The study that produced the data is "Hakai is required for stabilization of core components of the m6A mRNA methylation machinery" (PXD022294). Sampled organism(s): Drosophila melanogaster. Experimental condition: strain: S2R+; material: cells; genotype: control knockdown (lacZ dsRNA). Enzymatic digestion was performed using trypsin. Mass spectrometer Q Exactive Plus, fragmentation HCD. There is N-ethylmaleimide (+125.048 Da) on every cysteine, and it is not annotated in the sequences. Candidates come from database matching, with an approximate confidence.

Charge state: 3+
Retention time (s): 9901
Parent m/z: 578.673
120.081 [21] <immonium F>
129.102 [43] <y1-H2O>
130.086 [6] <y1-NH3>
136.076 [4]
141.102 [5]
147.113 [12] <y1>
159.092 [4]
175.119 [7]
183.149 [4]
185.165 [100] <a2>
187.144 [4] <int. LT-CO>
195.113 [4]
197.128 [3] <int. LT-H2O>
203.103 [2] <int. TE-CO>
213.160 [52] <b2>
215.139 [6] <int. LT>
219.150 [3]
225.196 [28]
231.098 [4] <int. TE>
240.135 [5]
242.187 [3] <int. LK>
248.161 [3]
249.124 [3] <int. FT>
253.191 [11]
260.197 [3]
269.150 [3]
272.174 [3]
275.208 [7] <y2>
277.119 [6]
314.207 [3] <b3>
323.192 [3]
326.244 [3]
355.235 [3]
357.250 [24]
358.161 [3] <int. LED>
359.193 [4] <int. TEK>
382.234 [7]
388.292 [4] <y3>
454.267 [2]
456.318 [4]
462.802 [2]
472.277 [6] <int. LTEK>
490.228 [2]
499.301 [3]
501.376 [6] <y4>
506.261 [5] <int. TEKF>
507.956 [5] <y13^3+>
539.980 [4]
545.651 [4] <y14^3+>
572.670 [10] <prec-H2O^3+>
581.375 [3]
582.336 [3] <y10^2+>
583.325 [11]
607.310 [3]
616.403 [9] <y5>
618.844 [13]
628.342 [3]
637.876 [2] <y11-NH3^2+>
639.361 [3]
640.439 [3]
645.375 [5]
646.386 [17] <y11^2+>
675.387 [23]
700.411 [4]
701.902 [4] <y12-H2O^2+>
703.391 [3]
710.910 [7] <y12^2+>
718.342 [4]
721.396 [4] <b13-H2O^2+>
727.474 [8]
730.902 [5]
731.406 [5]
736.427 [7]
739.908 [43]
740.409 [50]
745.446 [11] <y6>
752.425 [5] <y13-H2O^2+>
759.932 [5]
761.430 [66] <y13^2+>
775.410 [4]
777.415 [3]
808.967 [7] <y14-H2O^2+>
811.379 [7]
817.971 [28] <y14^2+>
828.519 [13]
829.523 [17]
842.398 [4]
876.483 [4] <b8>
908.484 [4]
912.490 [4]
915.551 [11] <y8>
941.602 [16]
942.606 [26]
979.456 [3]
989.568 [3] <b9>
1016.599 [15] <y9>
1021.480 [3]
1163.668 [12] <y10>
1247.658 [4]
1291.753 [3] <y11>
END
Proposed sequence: VLTEKFTGLEDLLKK (secure)
Modifications: none; Molecular formula: C80H136N18O24; Intensity explained: 54%; Cleavages seen: 14 of 14; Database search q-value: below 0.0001; Source protein: E3 SUMO-protein ligase RanBP2 (Nup358, A0A0B4K7J2); Residues: 890-904; Measured neutral mass: 1732.997 Da